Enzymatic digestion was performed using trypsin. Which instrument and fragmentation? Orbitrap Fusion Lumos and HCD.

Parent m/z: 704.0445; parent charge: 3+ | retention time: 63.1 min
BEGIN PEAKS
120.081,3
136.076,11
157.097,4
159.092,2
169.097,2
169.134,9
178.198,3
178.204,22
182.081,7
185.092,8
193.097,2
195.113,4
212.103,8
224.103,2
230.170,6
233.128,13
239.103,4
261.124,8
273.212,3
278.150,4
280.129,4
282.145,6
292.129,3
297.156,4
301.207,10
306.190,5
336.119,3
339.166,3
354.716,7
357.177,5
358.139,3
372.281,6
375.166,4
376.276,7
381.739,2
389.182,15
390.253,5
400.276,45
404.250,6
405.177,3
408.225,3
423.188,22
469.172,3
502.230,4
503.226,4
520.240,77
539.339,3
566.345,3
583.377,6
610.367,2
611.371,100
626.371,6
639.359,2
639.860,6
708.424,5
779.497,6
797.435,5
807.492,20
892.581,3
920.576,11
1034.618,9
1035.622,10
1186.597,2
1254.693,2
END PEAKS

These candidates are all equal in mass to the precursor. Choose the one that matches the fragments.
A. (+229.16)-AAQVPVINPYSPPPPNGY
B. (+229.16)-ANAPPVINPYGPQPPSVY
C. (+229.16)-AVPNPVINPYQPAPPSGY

C fits best. Matched fragment ions of the b and y series: 3 for A, 2 for B and 11 for C.

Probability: 99%
Fragment assignments: 136.076: Imm-Y | 157.097: int(PS-CO) | 169.097: int(PA) | 182.081: y1 | 185.092: int(PS) | 195.113: int(PP) | 212.103: int(PN) | 230.170: whole tag | 233.128: int(PY-CO) | 239.103: y2 | 261.124: int(PY) | 273.212: a1 | 282.145: int(PPS) | 292.129: int(YQ) | 297.156: int(QPA) | 301.207: b1 | 339.166: int(PPSG) | 372.281: a2 | 375.166: int(NPY) | 389.182: int(PYQ) | 400.276: b2 | 405.177: y4-H2O | 408.225: int(VPNP) | 423.188: y4 | 502.230: y5-H2O | 503.226: int(NPYQ) | 520.240: y5 | 583.377: a4 | 611.371: b4 | 708.424: b5 | 779.497: a6 | 807.492: b6 | 892.581: a7 | 920.576: b7 | 1034.618: b8 | 1035.622: b8 isotope